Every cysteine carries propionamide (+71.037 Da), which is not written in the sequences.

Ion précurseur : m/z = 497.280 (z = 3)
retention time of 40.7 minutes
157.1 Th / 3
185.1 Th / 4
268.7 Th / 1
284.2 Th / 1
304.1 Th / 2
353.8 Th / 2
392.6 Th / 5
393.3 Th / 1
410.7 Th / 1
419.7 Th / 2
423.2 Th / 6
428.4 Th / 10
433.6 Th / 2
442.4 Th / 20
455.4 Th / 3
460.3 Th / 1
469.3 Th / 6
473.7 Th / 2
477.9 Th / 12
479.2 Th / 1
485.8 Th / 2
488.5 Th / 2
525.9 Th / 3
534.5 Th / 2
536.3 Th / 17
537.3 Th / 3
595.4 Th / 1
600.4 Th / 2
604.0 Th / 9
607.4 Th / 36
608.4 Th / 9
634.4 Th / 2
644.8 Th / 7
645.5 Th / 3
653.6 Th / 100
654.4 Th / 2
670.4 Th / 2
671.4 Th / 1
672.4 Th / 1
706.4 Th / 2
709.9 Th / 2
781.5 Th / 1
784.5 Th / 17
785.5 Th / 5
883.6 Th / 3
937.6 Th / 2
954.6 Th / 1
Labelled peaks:
m/z 423.2: y3
m/z 536.3: y4
m/z 607.4: y5
m/z 706.4: y6
m/z 353.8: y6²⁺
m/z 604.0: y10²⁺
m/z 653.6: y11²⁺
m/z 185.1: b2
m/z 670.4: b6
m/z 784.5: b7
m/z 392.6: b7²⁺
m/z 883.6: b8
m/z 442.4: b8²⁺
m/z 477.9: b9²⁺
m/z 157.1: a2
m/z 537.3: y4+i
m/z 608.4: y5+i
m/z 785.5: b7+i
Call: ALVKEENVALFEK
P(correct): 0.99
Could also be: nothing close
Modifications: none
Elemental formula: C68H112N16O21
Explained intensity: 79%
Cleavages seen: 7 of 12

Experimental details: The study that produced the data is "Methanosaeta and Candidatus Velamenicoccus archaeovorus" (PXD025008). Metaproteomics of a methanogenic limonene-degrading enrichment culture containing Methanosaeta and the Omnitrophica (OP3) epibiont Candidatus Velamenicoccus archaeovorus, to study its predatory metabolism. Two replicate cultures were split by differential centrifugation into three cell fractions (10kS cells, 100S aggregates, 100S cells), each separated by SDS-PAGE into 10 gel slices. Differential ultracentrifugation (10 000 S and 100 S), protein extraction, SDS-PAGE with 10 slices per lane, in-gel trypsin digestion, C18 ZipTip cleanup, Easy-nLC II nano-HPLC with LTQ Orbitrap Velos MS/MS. Experimental condition: run type: fraction series; organism: Methanosaeta and Candidatus Velamenicoccus archaeovorus (enrichment culture); material: cells; medium: methanogenic medium with limonene as carbon source; extract: 10 000 S pellet (10kS cells); fraction: gel slice 04. The protein sample was treated with trypsin for digestion. Which instrument and fragmentation? LTQ Orbitrap Velos and CID. Fragment m/z values are accurate only to about 0.5.